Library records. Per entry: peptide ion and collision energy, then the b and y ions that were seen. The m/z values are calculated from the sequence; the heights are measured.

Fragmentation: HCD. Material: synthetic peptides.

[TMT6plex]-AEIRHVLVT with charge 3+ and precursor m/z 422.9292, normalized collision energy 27
120.066[1100] (y1), 219.134[600] (y2), 350.221[400] (b4²⁺), 418.751[1500] (b5²⁺), 430.250[300] (b2),
468.285[4900] (b6²⁺), 524.827[10000] (b7²⁺), 574.361[3000] (b8²⁺), 699.435[100] (b4)

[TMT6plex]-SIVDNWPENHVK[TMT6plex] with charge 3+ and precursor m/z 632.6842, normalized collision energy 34
306.705[2700] (y3²⁺), 317.202[800] (b1), 363.727[2600] (y4²⁺), 376.276[8198] (y1), 428.248[400] (y5²⁺),
430.286[1700] (b2), 475.344[7598] (y2), 476.774[7202] (y6²⁺), 529.355[2000] (b3), 569.814[700] (y7²⁺),
612.403[3201] (y3), 626.835[600] (y8²⁺), 644.382[6602] (b4), 684.349[100] (y9²⁺), 711.354[1100] (b10²⁺),
726.446[2100] (y4), 758.425[10000] (b5), 760.888[300] (b11²⁺), 855.489[1300] (y5), 944.504[4199] (b6),
952.541[3601] (y6), 1170.599[600] (b8), 1284.642[700] (b9)

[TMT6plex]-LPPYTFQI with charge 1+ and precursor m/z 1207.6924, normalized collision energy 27
343.254[1300] (b1), 440.307[500] (b2), 700.423[500] (b4), 768.393[300] (y6), 801.471[500] (b5),
865.445[10000] (y7), 948.539[500] (b6), 1076.598[600] (b7)

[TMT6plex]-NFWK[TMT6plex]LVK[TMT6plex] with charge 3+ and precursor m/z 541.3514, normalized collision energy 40
344.213[5801] (b1), 376.276[10000] (y1), 473.347[1801] (y4²⁺), 475.344[4900] (y2), 491.282[4900] (b2),
517.813[4299] (b4²⁺), 566.386[2800] (y5²⁺), 574.355[3999] (b5²⁺), 588.428[5400] (y3), 623.889[2700] (b6²⁺),
639.921[3501] (y6²⁺), 677.361[2800] (b3), 945.686[800] (y4), 1034.619[600] (b4)

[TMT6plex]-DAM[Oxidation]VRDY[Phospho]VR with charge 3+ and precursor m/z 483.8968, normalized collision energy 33
175.119[10000] (y1), 274.187[1500] (y2), 316.626[500] (y4²⁺), 345.197[8398] (b1), 394.676[1801] (y5²⁺),
409.723[1700] (b5²⁺), 416.234[6499] (b2), 444.210[4299] (y6²⁺), 467.237[4700] (b6²⁺), 517.217[4299] (y3),
517.728[200] (y7²⁺), 553.247[3501] (y8²⁺), 563.270[3601] (b3), 588.752[3999] (b7²⁺), 632.244[5698] (y4),
638.286[3501] (b8²⁺), 662.338[500] (b4)

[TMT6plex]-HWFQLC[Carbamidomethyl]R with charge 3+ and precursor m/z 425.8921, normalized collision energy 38
175.119[1899] (y1), 184.118[500] (b1²⁺), 277.158[1300] (b2²⁺), 335.150[1400] (y2), 350.692[200] (b3²⁺),
367.229[10000] (b1), 414.721[100] (b4²⁺), 448.234[2400] (y3), 553.308[1700] (b2), 576.292[2700] (y4),
700.377[400] (b3), 723.361[1500] (y5), 909.440[100] (y6)

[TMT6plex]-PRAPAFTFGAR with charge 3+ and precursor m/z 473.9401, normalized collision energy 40
175.119[10000] (y1), 242.166[1400] (b2²⁺), 246.156[200] (y2), 303.178[1100] (y3), 326.211[400] (b4²⁺),
361.729[700] (b5²⁺), 435.263[800] (b6²⁺), 450.246[1700] (y4), 485.787[1100] (b7²⁺), 551.294[1600] (y5),
559.321[500] (b8²⁺), 587.832[400] (b9²⁺), 623.351[600] (b10²⁺), 698.362[1300] (y6), 722.451[600] (b5),
769.399[900] (y7), 866.452[1400] (y8), 869.519[300] (b6), 937.489[800] (y9), 970.567[300] (b7)

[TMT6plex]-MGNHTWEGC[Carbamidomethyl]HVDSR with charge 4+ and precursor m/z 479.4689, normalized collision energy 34
175.119[1000] (y1), 262.151[10000] (y2), 307.156[1300] (y5²⁺), 335.171[1899] (b4²⁺), 361.211[400] (b1),
377.178[5000] (y3), 385.694[1899] (b5²⁺), 387.172[400] (y6²⁺), 415.682[900] (y7²⁺), 416.181[500] (y10³⁺),
418.232[600] (b2), 476.246[3701] (y4), 478.734[400] (b6²⁺), 480.204[1200] (y8²⁺), 532.275[5898] (b3),
543.255[700] (b7²⁺), 571.766[700] (b8²⁺), 573.243[1300] (y9²⁺), 613.305[1300] (y5), 623.767[400] (y10²⁺),
651.781[500] (b9²⁺), 669.334[900] (b4), 770.382[300] (b5), 773.336[200] (y6), 830.357[1400] (y7),
959.400[1100] (y8)

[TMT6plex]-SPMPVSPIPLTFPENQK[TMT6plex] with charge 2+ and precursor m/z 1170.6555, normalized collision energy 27
317.202[6665] (b1), 376.276[3333] (y1), 545.295[10000] (b3), 741.417[10000] (b5), 828.449[6665] (b6),
844.473[10000] (y5), 1012.558[6665] (y16²⁺), 1038.586[10000] (b8), 1302.725[6665] (y9)

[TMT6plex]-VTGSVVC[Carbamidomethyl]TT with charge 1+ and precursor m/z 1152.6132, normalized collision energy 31
329.239[3301] (b1), 381.144[400] (y3), 430.286[2100] (b2), 487.308[1600] (b3), 574.340[8198] (b4),
673.408[10000] (b5), 772.477[7700] (b6), 824.382[200] (y8), 932.507[3601] (b7), 1033.555[1500] (b8)

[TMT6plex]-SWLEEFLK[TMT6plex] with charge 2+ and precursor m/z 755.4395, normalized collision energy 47
317.202[10000] (b1), 376.276[5200] (y1), 489.360[1899] (y2), 503.282[5098] (b2), 616.366[2300] (b3),
636.428[1200] (y3), 745.408[2900] (b4), 765.471[700] (y4), 874.451[2200] (b5), 894.513[600] (y5),
1007.597[300] (y6), 1021.519[600] (b6), 1134.603[100] (b7)

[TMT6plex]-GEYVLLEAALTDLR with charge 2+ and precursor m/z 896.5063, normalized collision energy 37
175.119[1899] (y1), 287.192[500] (b1), 288.203[10000] (y2), 403.230[300] (y3), 416.234[2300] (b2),
504.278[200] (y4), 579.298[2600] (b3), 617.362[200] (y5), 678.366[3501] (b4), 688.399[300] (y6),
759.436[1200] (y7), 791.450[3601] (b5), 888.479[700] (y8), 904.534[1801] (b6), 1001.563[1000] (y9),
1033.577[1899] (b7), 1104.614[1200] (b8), 1114.647[1200] (y10), 1175.651[1200] (b9), 1213.715[700] (y11),
1288.735[300] (b10), 1376.778[800] (y12), 1504.810[900] (b12), 1505.821[700] (y13), 1617.894[200] (b13)

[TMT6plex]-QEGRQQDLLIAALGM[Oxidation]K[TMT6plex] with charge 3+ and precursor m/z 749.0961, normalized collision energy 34
262.159[125] (y2²⁺), 290.670[125] (y3²⁺), 347.212[500] (y4²⁺), 350.701[500] (b4²⁺), 358.229[625] (b1),
376.276[2250] (y1), 382.731[125] (y5²⁺), 414.730[250] (b5²⁺), 418.249[125] (y6²⁺), 478.759[375] (b6²⁺),
487.271[1250] (b2), 523.311[500] (y2), 536.273[10000] (b7²⁺), 580.333[3374] (y3), 592.815[3750] (b8²⁺),
649.357[7749] (b9²⁺), 693.417[1250] (y4), 705.899[6875] (b10²⁺), 741.417[7002] (b11²⁺), 764.454[1000] (y5),
776.936[6377] (b12²⁺), 833.478[2000] (b13²⁺), 835.491[1000] (y6), 861.989[875] (b14²⁺), 880.009[250] (y14²⁺),
948.575[250] (y7), 1071.538[250] (b7), 1174.743[250] (y9), 1184.622[125] (b8), 1297.706[375] (b9),
1410.790[125] (b10)